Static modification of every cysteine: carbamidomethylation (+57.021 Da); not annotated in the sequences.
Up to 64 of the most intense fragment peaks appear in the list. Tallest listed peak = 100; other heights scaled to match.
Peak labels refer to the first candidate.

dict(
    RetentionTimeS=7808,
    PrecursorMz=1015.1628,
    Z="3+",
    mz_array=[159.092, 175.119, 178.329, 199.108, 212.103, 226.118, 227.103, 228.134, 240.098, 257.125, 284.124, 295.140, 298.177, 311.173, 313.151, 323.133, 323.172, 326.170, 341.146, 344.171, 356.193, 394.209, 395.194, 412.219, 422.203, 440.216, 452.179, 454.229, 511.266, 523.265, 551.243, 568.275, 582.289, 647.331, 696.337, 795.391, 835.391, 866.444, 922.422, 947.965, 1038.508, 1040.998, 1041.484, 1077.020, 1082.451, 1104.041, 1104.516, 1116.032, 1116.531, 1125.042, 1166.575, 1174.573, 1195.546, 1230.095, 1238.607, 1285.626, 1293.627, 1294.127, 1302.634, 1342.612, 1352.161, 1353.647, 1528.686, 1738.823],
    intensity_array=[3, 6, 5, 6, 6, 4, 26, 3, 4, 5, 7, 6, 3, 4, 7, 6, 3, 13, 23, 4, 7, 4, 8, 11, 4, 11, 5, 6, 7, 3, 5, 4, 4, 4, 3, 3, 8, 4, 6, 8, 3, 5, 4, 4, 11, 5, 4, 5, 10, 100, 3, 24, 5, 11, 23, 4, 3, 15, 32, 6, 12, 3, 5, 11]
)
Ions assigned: y19^2 = 1125.042, y22^2 = 1302.634, internal PE = 227.103, y20^2 = 1174.573, y21^2 = 1238.607, b4 = 341.146, y22-NH3^2 = 1294.127, internal PEV = 326.170, y23^2 = 1352.161, a5 = 412.219, y14 = 1738.823, b5 = 440.216, y9 = 1082.451, y21-NH3^2 = 1230.095, y19-NH3^2 = 1116.531, y15^2 = 947.965, y7 = 835.391, internal VQQ = 356.193, a4 = 313.151, internal GPE = 284.124, internal PAGER = 511.266, b4-H2O = 323.133, b3 = 212.103, y8 = 922.422, y11 = 1342.612, y1 = 175.119, internal PEVQ = 454.229, internal PE-CO = 199.108, internal QQ = 257.125, b6-NH3 = 551.243, y19-H2O^2 = 1116.032, y12 = 1528.686, y10 = 1195.546, y17^2 = 1040.998, internal PAG = 226.118, y5 = 647.331, b5-H2O = 422.203, y2-NH3 = 344.171, internal PEVQQ = 582.289, b6 = 568.275, y22-H2O^2 = 1293.627, b7 = 696.337, internal VQ = 228.134, imm(W) = 159.092
Peptide call: GGPEVQQVPAGERPLWFICSGMGTQWR
ID confidence: near certain
Formula: C135H203N39O38S2
Calculated mass: 3042.4593 Da
Explained intensity: 86%
Bonds covered: 17 of 26
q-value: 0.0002
Precursor neutral mass: 3042.467 Da
Residues whose order the peaks leave open: G1-P3, P9-A10, G11-E12, P14-L15, G21-M22, G23-W26

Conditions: The sample analysed here came from Homo sapiens. Conditions of this sample: strain: HEK293T; material: Myc-BRD4 immunoprecipitate gel band; genotype: overexpression of Myc-BRD4. The digesting enzyme was trypsin. Precursors were fragmented using HCD; instrument: Orbitrap Fusion Lumos.